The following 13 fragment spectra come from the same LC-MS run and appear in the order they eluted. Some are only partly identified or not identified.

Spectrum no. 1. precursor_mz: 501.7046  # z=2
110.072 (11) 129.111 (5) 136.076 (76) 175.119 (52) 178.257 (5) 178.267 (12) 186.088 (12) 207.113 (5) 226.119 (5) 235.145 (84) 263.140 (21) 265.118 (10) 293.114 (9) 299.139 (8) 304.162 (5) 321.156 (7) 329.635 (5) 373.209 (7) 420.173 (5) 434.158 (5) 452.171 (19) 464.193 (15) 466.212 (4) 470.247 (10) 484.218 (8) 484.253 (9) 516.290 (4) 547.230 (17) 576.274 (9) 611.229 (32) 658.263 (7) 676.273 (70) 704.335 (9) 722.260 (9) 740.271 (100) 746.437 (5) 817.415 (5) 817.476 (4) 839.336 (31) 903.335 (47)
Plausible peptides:
* VYEM[Oxidation]C[Carbamidomethyl]ER	99%
Annotated peaks: 136.076 immonium Y, 175.119 y1, 235.145 a2, 263.140 b2, 265.118 int. YE-CO, 293.114 int. YE, 304.162 y2, 420.173 y6-CH4SO^2, 452.171 y6^2, 464.193 y3, 547.230 y4-CH4SO, 611.229 y4, 676.273 y5-CH4SO, 722.260 y5-H2O, 740.271 y5, 839.336 y6-CH4SO, 903.335 y6

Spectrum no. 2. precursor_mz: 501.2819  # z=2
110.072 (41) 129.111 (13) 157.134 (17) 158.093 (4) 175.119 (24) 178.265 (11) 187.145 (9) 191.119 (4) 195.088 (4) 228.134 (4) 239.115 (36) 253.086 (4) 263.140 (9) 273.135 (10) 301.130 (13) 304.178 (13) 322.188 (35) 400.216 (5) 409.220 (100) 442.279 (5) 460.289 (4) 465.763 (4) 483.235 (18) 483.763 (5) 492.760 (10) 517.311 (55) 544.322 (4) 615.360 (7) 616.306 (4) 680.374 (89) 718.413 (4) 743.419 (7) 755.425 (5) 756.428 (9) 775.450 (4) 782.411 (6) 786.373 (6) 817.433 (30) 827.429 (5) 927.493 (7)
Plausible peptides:
* AIHYGTIAR	99%
Annotated peaks: 110.072 immonium H, 157.134 a2, 158.093 y1-NH3, 175.119 y1, 273.135 int. HY-CO, 301.130 int. HY, 304.178 b3-H2O, 322.188 b3, 400.216 y7-H2O^2, 409.220 y7^2, 442.279 y4-H2O, 460.289 y4, 465.763 y8^2, 517.311 y5, 680.374 y6, 817.433 y7

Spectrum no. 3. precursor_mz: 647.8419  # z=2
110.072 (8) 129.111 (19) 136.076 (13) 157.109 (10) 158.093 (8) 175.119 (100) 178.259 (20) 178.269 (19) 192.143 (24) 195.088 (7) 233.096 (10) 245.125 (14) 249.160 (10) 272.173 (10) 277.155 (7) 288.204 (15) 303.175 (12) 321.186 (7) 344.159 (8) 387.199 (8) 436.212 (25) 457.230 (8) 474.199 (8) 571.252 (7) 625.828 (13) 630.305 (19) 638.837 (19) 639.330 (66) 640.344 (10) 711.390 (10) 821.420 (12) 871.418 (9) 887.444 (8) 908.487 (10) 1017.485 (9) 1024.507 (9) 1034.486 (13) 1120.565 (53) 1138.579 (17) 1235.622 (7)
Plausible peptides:
* RTEAVTYIADR	90%
Annotated peaks: 136.076 immonium Y, 157.109 y1-H2O, 158.093 y1-NH3, 175.119 y1, 249.160 int. YI-CO, 277.155 int. YI, 344.159 y3-NH3, 387.199 b3, 638.837 p-H2O^2, 639.330 p-NH3^2, 640.344 b6-H2O, 821.420 b7, 908.487 y8, 1120.565 b10, 1138.579 y10

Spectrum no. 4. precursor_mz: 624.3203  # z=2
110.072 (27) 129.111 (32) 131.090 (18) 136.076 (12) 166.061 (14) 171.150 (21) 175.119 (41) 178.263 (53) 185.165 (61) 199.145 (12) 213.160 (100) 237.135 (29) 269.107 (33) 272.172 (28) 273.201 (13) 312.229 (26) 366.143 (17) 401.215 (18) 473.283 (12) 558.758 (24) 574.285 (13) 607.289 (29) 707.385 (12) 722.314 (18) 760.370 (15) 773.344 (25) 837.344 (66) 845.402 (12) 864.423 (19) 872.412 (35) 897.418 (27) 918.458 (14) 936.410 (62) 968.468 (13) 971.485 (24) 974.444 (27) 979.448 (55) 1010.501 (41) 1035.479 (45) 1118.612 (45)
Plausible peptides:
* VLVVDDSPTM[Oxidation]R	99%
Annotated peaks: 175.119 y1, 185.165 a2, 213.160 b2, 312.229 b3, 607.289 y5, 722.314 y6, 773.344 y7-CH4SO, 837.344 y7, 872.412 y8-CH4SO, 936.410 y8, 971.485 y9-CH4SO, 1035.479 y9

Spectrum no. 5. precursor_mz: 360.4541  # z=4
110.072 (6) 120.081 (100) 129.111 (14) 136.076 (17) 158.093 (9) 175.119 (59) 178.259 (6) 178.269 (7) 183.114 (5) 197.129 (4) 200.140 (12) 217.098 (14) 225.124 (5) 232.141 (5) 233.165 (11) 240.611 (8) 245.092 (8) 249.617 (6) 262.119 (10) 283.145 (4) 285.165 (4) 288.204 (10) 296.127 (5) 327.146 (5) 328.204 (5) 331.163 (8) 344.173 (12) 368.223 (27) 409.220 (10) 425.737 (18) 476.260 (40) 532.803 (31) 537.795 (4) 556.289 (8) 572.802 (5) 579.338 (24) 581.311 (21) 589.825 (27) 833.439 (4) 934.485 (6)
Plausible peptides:
* IFNLTDRPGHLR	99%
Annotated peaks: 110.072 immonium H, 120.081 immonium F, 158.093 y1-NH3, 175.119 y1, 233.165 a2, 262.119 int. FN, 288.204 y2, 368.223 y6^2, 425.737 y7^2, 476.260 y8^2, 532.803 y9^2, 579.338 y5, 581.311 y10-NH3^2, 589.825 y10^2, 833.439 y7-NH3, 934.485 y8-NH3

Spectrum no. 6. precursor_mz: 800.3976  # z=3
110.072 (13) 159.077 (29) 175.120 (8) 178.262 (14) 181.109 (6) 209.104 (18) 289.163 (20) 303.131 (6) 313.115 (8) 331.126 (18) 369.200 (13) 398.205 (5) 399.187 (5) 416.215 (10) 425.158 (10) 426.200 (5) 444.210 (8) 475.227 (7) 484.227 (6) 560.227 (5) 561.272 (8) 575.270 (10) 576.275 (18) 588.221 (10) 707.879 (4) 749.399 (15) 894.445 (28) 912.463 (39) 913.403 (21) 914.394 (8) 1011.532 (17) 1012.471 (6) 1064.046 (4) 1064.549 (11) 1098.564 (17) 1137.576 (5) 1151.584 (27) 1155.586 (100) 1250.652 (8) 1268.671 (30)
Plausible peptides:
* HAVAM[Oxidation]MLQNHVSGLPVVDDHGR	45%
* HAVAMM[Oxidation]LQNHVSGLPVVDDHGR	45%
The doubt is over which residue is modified.
Annotated peaks, assuming the first: 110.072 immonium H, 175.120 y1, 181.109 a2, 209.104 b2, 369.200 y3, 484.227 y4, 575.270 b10^2, 894.445 y8, 1012.471 b9, 1064.549 y10, 1151.584 y11, 1250.652 y12

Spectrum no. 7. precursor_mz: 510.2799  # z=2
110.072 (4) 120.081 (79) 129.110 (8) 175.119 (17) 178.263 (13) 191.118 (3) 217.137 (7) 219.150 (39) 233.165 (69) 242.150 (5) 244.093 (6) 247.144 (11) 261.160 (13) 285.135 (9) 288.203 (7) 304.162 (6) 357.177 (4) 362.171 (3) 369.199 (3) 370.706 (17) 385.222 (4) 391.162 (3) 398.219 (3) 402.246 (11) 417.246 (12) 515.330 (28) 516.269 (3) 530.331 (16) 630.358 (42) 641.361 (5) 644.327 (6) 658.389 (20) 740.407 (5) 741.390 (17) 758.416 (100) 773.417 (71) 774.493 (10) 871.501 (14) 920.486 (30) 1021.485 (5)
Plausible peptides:
* VFDQLLER	99%
Annotated peaks: 120.081 immonium F, 175.119 y1, 219.150 a2, 242.150 int. QL, 244.093 int. DQ, 247.144 b2, 304.162 y2, 357.177 int. DQL, 362.171 b3, 391.162 int. FDQ, 417.246 y3, 530.331 y4, 641.361 y5-NH3, 658.389 y5, 773.417 y6, 920.486 y7
Further peaks fit a co-eluting peptide: FLQDLNIR (2+, m/z 509.79): 261.160 b2, 288.203 y2, 402.246 y3, 515.330 y4, 630.358 y5, 758.416 y6, 871.501 y7

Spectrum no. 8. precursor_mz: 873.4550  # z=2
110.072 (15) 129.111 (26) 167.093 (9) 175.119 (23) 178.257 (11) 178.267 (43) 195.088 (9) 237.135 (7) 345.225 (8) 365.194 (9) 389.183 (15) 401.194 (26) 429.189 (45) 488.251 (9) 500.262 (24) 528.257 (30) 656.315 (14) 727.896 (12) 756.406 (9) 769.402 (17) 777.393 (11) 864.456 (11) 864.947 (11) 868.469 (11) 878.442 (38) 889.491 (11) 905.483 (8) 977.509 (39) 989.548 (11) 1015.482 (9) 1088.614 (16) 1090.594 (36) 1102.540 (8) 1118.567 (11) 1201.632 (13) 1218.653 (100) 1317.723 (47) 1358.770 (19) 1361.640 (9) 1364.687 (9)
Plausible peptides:
* YAGHVQLVTTAMEGLR	99%
Annotated peaks: 110.072 immonium H, 167.093 int. GH-CO, 175.119 y1, 195.088 int. GH, 237.135 int. HV, 345.225 y3, 365.194 int. HVQ, 401.194 a4, 429.189 b4, 500.262 a5, 528.257 b5, 656.315 b6, 727.896 y13^2, 756.406 y14^2, 769.402 b7, 777.393 y7, 864.456 p-H2O^2, 864.947 p-NH3^2, 868.469 b8, 878.442 y8, 977.509 y9, 1090.594 y10, 1201.632 y11-NH3, 1218.653 y11, 1317.723 y12

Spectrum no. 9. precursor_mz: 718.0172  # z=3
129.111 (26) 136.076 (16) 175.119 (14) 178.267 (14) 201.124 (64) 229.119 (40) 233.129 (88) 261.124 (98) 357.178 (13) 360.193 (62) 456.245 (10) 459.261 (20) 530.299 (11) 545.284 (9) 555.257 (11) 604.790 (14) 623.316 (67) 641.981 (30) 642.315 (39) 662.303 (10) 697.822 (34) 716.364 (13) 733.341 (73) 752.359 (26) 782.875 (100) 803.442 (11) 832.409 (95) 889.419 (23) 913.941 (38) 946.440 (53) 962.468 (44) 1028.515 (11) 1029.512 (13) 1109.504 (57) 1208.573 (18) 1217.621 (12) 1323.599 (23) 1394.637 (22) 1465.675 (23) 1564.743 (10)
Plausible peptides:
* VEPYVVAADVYGHEPYTSR	99%
Annotated peaks: 136.076 immonium Y, 175.119 y1, 201.124 a2, 229.119 b2, 233.129 int. PY-CO, 261.124 int. PY, 357.178 int. VAAD, 360.193 int. PYV, 459.261 int. PYVV, 530.299 int. PYVVA, 555.257 y9^2, 604.790 y10^2, 623.316 y5, 641.981 y17^3, 642.315 y17^3 M+1, 662.303 y11^2, 697.822 y12^2, 733.341 y13^2, 752.359 y6, 782.875 y14^2, 832.409 y15^2, 889.419 y7, 913.941 y16^2, 946.440 y8, 962.468 y17^2, 1109.504 y9, 1208.573 y10, 1323.599 y11, 1394.637 y12, 1465.675 y13, 1564.743 y14

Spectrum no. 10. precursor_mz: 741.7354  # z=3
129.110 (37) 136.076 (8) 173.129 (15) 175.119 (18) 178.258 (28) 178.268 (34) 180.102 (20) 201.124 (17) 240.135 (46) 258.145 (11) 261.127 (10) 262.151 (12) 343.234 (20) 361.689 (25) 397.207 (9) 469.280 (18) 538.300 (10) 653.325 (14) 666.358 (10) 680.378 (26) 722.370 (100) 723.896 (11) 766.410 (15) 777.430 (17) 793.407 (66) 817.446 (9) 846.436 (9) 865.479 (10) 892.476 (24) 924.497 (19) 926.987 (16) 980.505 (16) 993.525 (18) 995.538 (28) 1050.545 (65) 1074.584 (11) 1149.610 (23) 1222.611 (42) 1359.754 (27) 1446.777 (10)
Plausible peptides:
* VTGLGYSVSPIVGTVAPAQNHR	99%
Annotated peaks: 136.076 immonium Y, 173.129 a2, 175.119 y1, 201.124 b2, 240.135 b3-H2O, 258.145 b3, 361.689 y6^2, 397.207 y7^2, 680.378 y13^2, 722.370 y6, 723.896 y14^2, 793.407 y7, 846.436 b9-H2O, 892.476 y8, 926.987 y18^2, 993.525 y9, 1050.545 y10, 1074.584 b11, 1149.610 y11, 1359.754 y13, 1446.777 y14

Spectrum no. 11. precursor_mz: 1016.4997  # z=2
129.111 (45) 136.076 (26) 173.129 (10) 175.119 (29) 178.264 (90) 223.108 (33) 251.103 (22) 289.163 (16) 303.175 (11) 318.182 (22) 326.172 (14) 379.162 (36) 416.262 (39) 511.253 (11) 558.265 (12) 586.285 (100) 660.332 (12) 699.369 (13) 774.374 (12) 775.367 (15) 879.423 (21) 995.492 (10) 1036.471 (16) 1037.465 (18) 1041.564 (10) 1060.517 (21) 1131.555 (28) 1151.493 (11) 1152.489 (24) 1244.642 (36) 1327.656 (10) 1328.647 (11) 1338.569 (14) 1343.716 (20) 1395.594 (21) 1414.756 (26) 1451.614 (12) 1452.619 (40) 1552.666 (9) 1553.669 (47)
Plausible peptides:
* M[Oxidation]GEGQVAVIAGFQGLGPDNR	90%
Annotated peaks: 175.119 y1, 289.163 y2, 558.265 y5, 699.369 y14-NH3^2, 1060.517 y10, 1131.555 y11, 1244.642 y12, 1343.716 y13, 1414.756 y14

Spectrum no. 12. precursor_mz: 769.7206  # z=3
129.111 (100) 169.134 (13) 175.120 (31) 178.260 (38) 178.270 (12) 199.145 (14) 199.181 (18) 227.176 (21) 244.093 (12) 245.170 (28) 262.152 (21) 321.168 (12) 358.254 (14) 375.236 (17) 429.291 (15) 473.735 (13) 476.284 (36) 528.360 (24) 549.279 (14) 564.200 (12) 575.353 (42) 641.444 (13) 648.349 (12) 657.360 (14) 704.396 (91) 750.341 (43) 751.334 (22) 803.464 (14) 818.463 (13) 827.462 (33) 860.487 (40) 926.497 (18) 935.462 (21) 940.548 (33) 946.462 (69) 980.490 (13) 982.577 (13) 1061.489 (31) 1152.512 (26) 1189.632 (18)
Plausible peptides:
* VVITGTGMVSPLGC[Carbamidomethyl]GTEVTWSR	90%
Annotated peaks: 175.120 y1, 199.145 b2, 262.152 y2, 549.279 y4, 648.349 y5, 935.462 y8, 1152.512 y10

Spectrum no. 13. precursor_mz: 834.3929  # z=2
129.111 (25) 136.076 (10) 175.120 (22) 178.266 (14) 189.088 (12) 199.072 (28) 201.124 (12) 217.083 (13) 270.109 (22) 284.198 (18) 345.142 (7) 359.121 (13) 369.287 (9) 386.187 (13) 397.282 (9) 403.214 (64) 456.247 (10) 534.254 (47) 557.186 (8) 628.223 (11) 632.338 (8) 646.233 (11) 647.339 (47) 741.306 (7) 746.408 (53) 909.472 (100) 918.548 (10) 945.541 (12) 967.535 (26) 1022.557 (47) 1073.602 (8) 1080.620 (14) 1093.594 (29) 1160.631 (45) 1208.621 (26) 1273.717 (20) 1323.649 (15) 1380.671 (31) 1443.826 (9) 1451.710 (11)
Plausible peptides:
* DTAGDDALYVLMPMR	99%
Annotated peaks: 136.076 immonium Y, 175.120 y1, 189.088 a2, 199.072 b2-H2O, 217.083 b2, 270.109 b3-H2O, 345.142 b4, 359.121 int. AGDD, 386.187 y3-NH3, 403.214 y3, 534.254 y4, 557.186 b6-H2O, 628.223 b7-H2O, 646.233 b7, 647.339 y5, 741.306 b8-H2O, 746.408 y6, 909.472 y7, 1022.557 y8, 1093.594 y9, 1208.621 y10, 1323.649 y11, 1380.671 y12, 1451.710 y13

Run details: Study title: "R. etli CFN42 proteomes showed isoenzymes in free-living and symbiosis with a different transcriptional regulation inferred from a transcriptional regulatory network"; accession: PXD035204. The sample material stems from Rhizobium etli CFN 42. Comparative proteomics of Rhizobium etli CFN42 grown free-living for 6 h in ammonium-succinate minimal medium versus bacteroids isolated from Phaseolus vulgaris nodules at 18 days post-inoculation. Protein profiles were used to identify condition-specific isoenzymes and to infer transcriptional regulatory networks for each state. The sample: strain: CFN42; material: free-living cells; setting: free-living culture; time: 6 h growth; medium: minimal medium with ammonium chloride and succinate. The proteins were cleaved with trypsin. Instrument = LTQ; fragmentation = HCD.